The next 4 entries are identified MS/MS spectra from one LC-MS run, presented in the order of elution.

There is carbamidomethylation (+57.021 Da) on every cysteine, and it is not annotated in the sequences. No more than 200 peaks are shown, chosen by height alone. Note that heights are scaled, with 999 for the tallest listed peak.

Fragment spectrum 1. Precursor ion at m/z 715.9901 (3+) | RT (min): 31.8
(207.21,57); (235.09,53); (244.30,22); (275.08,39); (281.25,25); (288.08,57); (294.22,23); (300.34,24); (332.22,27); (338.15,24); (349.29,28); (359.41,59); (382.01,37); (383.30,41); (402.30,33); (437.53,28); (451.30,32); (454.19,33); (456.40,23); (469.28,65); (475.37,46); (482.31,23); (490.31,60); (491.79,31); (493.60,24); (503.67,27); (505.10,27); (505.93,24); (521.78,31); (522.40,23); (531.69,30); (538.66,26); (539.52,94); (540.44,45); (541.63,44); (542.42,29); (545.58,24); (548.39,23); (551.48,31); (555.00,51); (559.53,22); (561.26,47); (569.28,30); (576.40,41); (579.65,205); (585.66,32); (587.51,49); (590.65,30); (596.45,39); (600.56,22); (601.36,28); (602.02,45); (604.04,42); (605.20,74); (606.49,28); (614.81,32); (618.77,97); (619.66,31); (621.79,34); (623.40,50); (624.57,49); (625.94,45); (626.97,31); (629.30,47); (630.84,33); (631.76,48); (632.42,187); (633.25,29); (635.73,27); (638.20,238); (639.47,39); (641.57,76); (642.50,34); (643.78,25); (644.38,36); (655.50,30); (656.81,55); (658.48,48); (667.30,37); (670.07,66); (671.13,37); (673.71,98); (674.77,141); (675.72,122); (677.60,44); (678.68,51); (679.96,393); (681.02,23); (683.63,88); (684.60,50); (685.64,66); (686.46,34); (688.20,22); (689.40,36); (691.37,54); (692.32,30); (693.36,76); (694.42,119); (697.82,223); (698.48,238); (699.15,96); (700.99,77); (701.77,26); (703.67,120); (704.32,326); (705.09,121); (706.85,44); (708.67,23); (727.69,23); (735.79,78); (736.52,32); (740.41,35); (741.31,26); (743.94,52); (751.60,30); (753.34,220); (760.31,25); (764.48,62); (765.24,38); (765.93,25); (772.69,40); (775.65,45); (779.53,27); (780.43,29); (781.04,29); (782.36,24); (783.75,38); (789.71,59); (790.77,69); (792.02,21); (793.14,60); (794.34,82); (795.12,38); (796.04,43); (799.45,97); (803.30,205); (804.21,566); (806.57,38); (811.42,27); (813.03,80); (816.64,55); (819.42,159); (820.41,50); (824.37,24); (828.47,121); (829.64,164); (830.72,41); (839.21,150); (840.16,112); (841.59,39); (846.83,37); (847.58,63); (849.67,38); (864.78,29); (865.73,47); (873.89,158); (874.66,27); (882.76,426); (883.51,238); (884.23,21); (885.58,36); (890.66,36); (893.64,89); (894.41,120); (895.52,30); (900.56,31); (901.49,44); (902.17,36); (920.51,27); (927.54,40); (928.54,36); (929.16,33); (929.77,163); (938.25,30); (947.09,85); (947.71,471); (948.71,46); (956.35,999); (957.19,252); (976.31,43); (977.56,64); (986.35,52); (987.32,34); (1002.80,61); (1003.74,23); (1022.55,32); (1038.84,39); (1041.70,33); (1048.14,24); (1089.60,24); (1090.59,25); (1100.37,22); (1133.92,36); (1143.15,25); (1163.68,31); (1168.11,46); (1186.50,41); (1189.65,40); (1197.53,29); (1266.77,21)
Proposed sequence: AYFSATSAHTCTGDGGAMALR isolated at M+1, 0.99
Bond coverage: 8 of 20
Peak labels: 490.31 is y4; 673.71 is y13²⁺; 803.30 is y16²⁺; 839.21 is y17²⁺; 882.76 is y18²⁺; 956.35 is y19²⁺; 799.45 is b8; 1197.53 is b11; 828.47 is b17²⁺; 929.77 is b19²⁺; 794.34 is y16-H2O²⁺; 947.09 is y19-H2O²⁺; 819.42 is b17-H2O²⁺

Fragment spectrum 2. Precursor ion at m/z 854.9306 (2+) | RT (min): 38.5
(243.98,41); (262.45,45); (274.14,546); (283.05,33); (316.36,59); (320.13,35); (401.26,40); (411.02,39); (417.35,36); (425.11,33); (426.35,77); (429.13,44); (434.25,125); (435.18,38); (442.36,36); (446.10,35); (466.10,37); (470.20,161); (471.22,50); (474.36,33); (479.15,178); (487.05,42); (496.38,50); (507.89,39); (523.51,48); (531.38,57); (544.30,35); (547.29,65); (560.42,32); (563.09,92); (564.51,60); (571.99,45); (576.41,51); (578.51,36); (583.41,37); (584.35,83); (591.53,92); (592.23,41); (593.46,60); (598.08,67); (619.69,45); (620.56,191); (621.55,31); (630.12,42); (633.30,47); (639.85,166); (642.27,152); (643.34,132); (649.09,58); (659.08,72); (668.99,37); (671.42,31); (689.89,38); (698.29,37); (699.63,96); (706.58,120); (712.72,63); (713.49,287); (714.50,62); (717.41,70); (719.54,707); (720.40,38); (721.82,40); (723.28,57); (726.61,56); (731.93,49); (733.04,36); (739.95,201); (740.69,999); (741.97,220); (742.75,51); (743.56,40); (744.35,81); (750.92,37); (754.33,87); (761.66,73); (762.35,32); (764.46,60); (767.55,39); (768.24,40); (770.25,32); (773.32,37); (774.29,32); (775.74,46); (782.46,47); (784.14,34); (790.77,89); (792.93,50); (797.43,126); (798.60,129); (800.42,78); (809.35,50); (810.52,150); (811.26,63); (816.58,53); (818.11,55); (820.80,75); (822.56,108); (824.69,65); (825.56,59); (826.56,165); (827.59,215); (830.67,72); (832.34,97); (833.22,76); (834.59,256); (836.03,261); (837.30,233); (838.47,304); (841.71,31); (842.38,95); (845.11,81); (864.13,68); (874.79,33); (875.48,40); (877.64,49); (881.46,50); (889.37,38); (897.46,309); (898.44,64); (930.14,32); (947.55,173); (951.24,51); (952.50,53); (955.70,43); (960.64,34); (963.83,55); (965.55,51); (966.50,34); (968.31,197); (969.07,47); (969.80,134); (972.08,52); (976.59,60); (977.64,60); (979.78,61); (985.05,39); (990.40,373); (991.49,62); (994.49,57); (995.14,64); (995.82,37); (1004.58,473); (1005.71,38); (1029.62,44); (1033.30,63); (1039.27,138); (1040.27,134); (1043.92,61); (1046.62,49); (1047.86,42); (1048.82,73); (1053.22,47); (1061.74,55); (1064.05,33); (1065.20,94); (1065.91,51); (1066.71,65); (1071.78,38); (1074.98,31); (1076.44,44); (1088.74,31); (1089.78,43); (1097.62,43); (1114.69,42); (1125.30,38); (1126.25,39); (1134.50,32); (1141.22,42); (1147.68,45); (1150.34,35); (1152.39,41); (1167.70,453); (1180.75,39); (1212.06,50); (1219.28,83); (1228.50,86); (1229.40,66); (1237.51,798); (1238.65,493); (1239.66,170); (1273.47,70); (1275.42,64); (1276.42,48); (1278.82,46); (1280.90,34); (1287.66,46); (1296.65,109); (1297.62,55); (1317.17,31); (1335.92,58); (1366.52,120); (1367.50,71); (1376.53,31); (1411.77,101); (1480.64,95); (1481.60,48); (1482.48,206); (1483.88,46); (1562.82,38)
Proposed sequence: IINEPTAAALAYGCDK isolated at M+2, 0.99
Bond coverage: 11 of 15
Peak labels: 479.15 is y4; 642.27 is y5; 713.49 is y6; 826.56 is y7; 897.46 is y8; 968.31 is y9; 1039.27 is y10; 1237.51 is y12; 1366.52 is y13; 1480.64 is y14; 740.69 is y14²⁺; 797.43 is y15²⁺; 470.20 is b4; 810.52 is b8; 881.46 is b9; 994.49 is b10; 1228.50 is b12; 976.59 is b10-H2O; 845.11 is parent-H2O²⁺; 471.22 is b4 isotope; 714.50 is y6 isotope; 898.44 is y8 isotope; 1229.40 is b12 isotope; 1238.65 is y12 isotope; 1367.50 is y13 isotope; 1481.60 is y14 isotope

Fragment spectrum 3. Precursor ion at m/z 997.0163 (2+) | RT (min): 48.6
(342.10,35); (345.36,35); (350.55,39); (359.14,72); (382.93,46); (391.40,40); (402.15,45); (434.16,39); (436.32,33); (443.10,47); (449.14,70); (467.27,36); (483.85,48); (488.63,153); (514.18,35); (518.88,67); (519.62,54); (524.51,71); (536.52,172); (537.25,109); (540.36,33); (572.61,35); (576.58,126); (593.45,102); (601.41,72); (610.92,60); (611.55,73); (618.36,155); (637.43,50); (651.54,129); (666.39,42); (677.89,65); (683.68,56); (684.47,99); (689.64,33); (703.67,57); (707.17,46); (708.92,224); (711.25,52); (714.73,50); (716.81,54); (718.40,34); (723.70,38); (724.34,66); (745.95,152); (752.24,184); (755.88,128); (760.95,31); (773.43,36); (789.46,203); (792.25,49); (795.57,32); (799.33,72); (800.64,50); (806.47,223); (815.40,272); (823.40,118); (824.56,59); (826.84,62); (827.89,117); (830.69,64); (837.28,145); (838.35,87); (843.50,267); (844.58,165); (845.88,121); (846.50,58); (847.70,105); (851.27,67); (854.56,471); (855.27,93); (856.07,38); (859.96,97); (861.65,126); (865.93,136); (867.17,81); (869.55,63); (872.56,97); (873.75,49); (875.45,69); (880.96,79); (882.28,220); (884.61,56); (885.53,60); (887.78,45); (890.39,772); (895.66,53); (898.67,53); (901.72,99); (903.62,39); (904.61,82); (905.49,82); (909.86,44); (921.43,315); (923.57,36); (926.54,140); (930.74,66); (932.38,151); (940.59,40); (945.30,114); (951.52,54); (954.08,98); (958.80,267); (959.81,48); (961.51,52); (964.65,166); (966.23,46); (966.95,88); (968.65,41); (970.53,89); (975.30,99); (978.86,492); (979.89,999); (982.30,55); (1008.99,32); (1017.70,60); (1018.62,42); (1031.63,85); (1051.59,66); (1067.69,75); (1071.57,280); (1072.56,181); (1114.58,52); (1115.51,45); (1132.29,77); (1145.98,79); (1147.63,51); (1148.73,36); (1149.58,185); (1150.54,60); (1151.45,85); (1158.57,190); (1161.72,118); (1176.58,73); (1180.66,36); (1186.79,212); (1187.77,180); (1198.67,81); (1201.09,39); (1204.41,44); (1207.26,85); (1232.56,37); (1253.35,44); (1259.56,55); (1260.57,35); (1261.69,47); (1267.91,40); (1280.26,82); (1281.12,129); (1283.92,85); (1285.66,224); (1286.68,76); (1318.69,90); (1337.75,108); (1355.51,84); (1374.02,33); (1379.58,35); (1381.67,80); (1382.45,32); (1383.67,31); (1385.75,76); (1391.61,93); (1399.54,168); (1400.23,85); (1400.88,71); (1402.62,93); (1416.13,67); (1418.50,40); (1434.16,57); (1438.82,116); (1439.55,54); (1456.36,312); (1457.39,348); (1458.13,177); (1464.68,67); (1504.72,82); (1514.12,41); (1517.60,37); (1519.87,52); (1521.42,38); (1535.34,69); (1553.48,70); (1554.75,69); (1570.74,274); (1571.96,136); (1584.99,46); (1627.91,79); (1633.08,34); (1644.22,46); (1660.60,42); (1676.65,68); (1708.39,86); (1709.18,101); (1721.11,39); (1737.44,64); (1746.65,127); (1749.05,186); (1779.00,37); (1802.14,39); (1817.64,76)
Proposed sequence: NVAHNGNVDLDEIIEIAR isolated at M+1, 0.99
Bond coverage: 11 of 17
Peak labels: 359.14 is y3; 601.41 is y5; 843.50 is y7; 1071.57 is y9; 1186.79 is y10; 1285.66 is y11; 1570.74 is y14; 854.56 is y15²⁺; 1779.00 is y16; 890.39 is y16²⁺; 593.45 is b6; 806.47 is b8; 921.43 is b9; 1149.58 is b11; 1391.61 is b13; 1504.72 is b14; 1438.82 is y13-H2O; 789.46 is b8-NH3; 536.52 is y9²⁺ or b5; 844.58 is y7 isotope; 1072.56 is y9 isotope; 1150.54 is b11 isotope; 1187.77 is y10 isotope; 1286.68 is y11 isotope

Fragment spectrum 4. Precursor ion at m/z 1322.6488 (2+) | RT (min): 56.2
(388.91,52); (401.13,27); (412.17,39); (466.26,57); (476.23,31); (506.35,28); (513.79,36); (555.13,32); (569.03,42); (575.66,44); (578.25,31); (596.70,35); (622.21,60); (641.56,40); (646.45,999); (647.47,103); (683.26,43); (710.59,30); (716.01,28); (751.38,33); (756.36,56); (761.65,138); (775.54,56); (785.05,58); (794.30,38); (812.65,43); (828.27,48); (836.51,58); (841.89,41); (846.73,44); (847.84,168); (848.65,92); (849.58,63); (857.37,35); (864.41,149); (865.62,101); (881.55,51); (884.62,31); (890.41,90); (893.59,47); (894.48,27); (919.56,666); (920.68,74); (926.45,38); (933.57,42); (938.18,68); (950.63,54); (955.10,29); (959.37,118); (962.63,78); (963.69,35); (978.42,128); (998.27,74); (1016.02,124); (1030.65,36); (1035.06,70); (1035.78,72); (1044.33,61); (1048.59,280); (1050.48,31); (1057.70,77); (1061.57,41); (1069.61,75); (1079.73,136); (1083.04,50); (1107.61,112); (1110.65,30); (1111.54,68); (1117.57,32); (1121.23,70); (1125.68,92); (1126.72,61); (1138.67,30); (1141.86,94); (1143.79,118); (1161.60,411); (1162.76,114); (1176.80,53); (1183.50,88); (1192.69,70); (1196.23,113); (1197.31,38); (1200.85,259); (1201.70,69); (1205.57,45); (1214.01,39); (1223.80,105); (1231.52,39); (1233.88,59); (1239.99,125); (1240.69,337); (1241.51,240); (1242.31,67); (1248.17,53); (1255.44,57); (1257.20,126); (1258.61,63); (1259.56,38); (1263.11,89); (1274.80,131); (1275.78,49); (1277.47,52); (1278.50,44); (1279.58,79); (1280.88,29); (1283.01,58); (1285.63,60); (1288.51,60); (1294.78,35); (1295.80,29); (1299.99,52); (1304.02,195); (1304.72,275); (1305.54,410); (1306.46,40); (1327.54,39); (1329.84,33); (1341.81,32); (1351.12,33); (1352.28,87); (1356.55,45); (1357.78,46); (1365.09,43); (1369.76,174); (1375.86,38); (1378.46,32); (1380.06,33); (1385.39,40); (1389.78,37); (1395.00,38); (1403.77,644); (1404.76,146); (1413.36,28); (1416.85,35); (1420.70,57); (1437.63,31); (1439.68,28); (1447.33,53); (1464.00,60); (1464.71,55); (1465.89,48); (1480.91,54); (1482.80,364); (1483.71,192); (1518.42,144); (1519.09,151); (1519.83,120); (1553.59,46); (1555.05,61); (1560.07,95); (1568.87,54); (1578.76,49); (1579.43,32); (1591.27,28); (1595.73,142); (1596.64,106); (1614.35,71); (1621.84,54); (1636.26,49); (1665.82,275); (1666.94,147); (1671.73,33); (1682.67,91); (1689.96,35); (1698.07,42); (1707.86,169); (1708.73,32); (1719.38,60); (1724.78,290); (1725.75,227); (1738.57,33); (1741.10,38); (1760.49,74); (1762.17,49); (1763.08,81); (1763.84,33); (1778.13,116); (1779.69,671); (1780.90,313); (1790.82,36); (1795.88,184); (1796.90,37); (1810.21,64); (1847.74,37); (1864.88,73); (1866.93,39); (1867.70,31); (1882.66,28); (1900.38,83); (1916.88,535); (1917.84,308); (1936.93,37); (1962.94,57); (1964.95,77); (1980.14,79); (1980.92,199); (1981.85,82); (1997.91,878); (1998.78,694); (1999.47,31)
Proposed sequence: IENEAGLHNFDEILEASDGIMVAR isolated at M+1, 0.99
Bond coverage: 14 of 23
Peak labels: 476.23 is y4; 646.45 is y6; 761.65 is y7; 919.56 is y9; 1048.59 is y10; 1161.60 is y11; 1274.80 is y12; 1403.77 is y13; 1665.82 is y15; 1779.69 is y16; 890.41 is y16²⁺; 1916.88 is y17; 959.37 is y17²⁺; 1079.73 is y20²⁺; 864.41 is b8; 978.42 is b9; 1125.68 is b10; 1240.69 is b11; 1369.76 is b12; 1482.80 is b13; 1595.73 is b14; 1724.78 is b15; 1795.88 is b16; 1997.91 is b18; 1107.61 is b10-H2O; 1464.71 is b13-H2O; 1578.76 is b14-NH3; 1707.86 is b15-NH3; 1864.88 is b17-H2O; 1980.92 is b18-NH3; 836.51 is a8; 647.47 is y6 isotope; 920.68 is y9 isotope; 1126.72 is b10 isotope; 1162.76 is y11 isotope; 1241.51 is b11 isotope; 1275.78 is y12 isotope; 1404.76 is y13 isotope; 1465.89 is b13-H2O isotope; 1483.71 is b13 isotope; 1596.64 is b14 isotope; 1666.94 is y15 isotope; 1708.73 is b15-NH3 isotope; 1725.75 is b15 isotope; 1796.90 is b16 isotope; 1917.84 is y17 isotope; 1981.85 is b18-NH3 isotope; 1998.78 is b18 isotope

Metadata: The study examines how salt (NaCl) concentration in the growth medium affects squalene metabolism in the thraustochytrid Thraustochytrium sp. ATCC 26185. Cells grown at 0 and 5 g/L NaCl were harvested at the point of highest specific squalene productivity and compared by fractionated proteomics. Experimental condition: organism: Thraustochytrium sp; strain: ATCC 26185; material: cells; treatment: NaCl 0 g/L. Protease: trypsin. The spectra were recorded with CID fragmentation. Low-resolution MS/MS; allow 0.5 m/z on fragment masses.